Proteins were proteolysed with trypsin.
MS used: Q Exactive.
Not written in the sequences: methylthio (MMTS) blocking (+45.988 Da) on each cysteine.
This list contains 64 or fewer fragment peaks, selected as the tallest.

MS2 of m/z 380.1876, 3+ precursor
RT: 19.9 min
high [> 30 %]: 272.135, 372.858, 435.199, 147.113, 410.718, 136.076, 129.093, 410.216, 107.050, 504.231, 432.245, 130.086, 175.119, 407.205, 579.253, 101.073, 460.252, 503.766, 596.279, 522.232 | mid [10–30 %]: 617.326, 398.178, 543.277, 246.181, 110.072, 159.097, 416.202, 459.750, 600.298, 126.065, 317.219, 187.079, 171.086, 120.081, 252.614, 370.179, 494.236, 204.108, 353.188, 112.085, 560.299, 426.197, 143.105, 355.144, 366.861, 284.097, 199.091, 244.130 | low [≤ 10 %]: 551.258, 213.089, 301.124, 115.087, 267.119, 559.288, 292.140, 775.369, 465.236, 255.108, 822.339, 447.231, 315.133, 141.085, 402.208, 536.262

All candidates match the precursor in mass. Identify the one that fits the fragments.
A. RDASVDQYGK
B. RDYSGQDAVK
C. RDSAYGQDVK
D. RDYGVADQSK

Selected: B, RDYSGQDAVK.

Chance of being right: 0.99
Assignments:
130.086 → y1-NH3
136.076 → imm. Y
147.113 → y1
246.181 → y2
252.614 → b4-H2O++
255.108 → b2-NH3
272.135 → b2
317.219 → y3
407.205 → a3
432.245 → y4
435.199 → b3
494.236 → a4
522.232 → b4
543.277 → y5-NH3
551.258 → a5
560.299 → y5
579.253 → b5
600.298 → y6-NH3
617.326 → y6
822.339 → b7